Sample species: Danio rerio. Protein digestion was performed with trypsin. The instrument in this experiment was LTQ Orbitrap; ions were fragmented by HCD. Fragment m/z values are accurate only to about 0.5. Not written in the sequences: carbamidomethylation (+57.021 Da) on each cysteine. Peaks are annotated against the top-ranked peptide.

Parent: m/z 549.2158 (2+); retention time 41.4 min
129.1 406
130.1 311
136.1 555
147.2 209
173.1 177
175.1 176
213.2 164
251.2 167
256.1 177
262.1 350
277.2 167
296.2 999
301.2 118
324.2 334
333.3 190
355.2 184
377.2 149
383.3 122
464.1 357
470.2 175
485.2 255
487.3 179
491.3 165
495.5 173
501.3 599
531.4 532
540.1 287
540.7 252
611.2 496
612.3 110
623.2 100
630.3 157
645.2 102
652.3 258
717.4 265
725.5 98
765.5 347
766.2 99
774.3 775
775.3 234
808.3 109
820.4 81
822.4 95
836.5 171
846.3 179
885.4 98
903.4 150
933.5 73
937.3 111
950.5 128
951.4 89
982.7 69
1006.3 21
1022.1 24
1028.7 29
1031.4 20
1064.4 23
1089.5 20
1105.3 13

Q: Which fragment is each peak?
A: 147.2 [y1 +K], 262.1 [y2 +D], 377.2 [y3 +D], 464.1 [y4 +S], 611.2 [y5 +F], 774.3 [y6 +Y], 937.3 [y7 +Y], 324.2 [b2 +CY], 487.3 [b3 +Y], 129.1 [y1-H2O], 933.5 [b7-H2O], 296.2 [a2], 540.1 [prec-H2O++], 136.1 [immonium Y], 612.3 [y5 isotope], 775.3 [y6 isotope]

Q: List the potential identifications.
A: CYYFSDDK (confident)